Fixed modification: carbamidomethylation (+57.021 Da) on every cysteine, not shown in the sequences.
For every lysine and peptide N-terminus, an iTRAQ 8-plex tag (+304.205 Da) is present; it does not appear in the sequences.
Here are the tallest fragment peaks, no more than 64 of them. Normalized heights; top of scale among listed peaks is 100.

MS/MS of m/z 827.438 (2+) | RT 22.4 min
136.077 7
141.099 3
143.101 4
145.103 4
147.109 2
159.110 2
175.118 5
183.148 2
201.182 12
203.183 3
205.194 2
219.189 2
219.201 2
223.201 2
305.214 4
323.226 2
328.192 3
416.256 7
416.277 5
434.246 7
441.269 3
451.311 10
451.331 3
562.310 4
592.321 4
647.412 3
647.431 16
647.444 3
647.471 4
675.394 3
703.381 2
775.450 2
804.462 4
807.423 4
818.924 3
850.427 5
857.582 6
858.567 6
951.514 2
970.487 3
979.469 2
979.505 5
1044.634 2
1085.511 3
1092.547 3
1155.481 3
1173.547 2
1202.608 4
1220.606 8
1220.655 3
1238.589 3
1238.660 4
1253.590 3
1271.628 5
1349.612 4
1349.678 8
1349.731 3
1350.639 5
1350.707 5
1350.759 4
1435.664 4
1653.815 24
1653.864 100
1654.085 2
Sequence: EQIEFTADQLR
Est. probability: 99%
Mods: only the fixed ones
Formula: C65[13C]7H116N19[15N]O24
Calculated monoisotopic mass: 1652.8677 Da
Backbone bonds with an ion: 7 of 10
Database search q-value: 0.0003
Order not shown by the fragments: T6-D8, Q9-L10
Peak labels:
- y1, 175.118
- y3, 416.256
- b1, 434.246
- b2, 562.310
- a3, 647.412
- b3, 675.394
- y6, 703.381
- precursor-NH3²⁺, 818.924
- y7, 850.427
- b5, 951.514
- y8, 979.469
- y9, 1092.547
- y10-H2O, 1202.608
- y10, 1220.606
- b8, 1238.589
- b9-NH3, 1349.678
- precursor, 1653.864

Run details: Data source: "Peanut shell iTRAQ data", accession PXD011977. Species sampled: Arachis hypogaea. Sample conditions: run type: fraction series; material: shell; extract: high-pH reversed-phase peptide fraction; itraq channels: mixed treatment conditions. Digestion of the proteins employed trypsin. Spectra were acquired on TripleTOF 5600.